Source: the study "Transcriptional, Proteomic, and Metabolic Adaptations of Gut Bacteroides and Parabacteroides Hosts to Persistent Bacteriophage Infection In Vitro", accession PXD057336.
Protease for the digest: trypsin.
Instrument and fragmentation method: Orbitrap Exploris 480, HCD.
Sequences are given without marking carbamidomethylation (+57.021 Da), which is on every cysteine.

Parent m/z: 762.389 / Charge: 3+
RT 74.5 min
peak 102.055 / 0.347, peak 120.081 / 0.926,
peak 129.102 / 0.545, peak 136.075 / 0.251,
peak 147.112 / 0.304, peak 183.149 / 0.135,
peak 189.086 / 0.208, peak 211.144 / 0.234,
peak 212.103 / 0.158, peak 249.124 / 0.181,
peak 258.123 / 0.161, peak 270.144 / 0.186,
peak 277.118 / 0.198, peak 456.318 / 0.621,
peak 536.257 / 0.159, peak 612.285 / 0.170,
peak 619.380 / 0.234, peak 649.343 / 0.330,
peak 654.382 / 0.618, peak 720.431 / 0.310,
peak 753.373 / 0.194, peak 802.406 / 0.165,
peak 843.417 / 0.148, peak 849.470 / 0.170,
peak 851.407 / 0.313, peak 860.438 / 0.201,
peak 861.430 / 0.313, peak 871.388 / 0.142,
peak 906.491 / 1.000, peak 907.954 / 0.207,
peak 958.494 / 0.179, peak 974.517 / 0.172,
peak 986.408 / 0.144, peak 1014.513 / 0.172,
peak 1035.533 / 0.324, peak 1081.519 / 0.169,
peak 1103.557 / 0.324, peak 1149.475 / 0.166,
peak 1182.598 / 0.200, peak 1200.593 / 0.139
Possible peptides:
  STVNTKETIEFEGETYPLVK: 90%
PTMs: none
Bonds covered: 11 of 19
Measured neutral mass: 2284.145 Da
Matched peaks: imm. E (102.06) | imm. F (120.08) | y1-H2O (129.10) | imm. Y (136.08) | y1 (147.11) | PL-CO internal (183.15) | b2 (189.09) | PL internal (211.14) | EF-CO internal (249.12) | b3-H2O (270.14) | EF internal (277.12) | y4 (456.32) | y5 (619.38) | y6 (720.43) | b8-H2O (843.42) | y7 (849.47) | b8 (861.43) | y8 (906.49) | b9 (974.52) | y9 (1035.53) | b10 (1103.56) | y10 (1182.60)